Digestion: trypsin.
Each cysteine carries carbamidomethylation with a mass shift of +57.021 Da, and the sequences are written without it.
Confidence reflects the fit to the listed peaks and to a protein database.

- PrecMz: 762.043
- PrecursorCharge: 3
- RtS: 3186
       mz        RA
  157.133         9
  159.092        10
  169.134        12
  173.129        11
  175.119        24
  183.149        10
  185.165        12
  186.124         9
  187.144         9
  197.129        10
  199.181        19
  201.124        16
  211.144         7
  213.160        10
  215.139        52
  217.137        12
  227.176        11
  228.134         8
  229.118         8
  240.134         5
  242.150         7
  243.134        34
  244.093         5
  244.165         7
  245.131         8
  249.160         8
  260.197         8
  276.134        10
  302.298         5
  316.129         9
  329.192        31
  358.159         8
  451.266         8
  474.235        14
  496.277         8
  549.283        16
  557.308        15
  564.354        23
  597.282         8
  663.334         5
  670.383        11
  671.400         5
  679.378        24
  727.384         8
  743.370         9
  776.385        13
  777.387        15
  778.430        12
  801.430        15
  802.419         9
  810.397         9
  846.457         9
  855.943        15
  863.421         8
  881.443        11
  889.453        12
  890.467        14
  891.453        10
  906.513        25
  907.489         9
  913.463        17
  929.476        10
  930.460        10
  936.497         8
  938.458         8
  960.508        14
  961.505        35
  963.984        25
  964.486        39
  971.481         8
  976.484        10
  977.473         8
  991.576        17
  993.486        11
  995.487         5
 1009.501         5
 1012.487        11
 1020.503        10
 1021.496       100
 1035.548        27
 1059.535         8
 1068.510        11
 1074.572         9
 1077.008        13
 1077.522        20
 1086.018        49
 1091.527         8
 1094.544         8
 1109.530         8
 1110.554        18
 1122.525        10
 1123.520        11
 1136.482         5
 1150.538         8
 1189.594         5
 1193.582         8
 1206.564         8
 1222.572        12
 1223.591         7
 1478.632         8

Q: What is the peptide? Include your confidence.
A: IEDTDQERYVEGAVDIIYR (confident)

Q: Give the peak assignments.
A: 175.119 is y1 | 451.266 is y3 | 564.354 is y4 | 679.378 is y5 | 906.513 is y8 | 1035.548 is y9 | 855.943 is y14++ | 913.463 is y15++ | 963.984 is y16++ | 1021.496 is y17++ | 1086.018 is y18++ | 243.134 is b2 | 358.159 is b3 | 1012.487 is y17-H2O++ | 1077.008 is y18-H2O++ | 215.139 is a2 | 228.134 is int GAV | 964.486 is y16++ iso1
Likely also present: AGFMTTIHAYTGTQMLLDGPR (3+), giving 276.134 is b3 | 329.192 is y3 | 557.308 is y5 | 801.430 is y7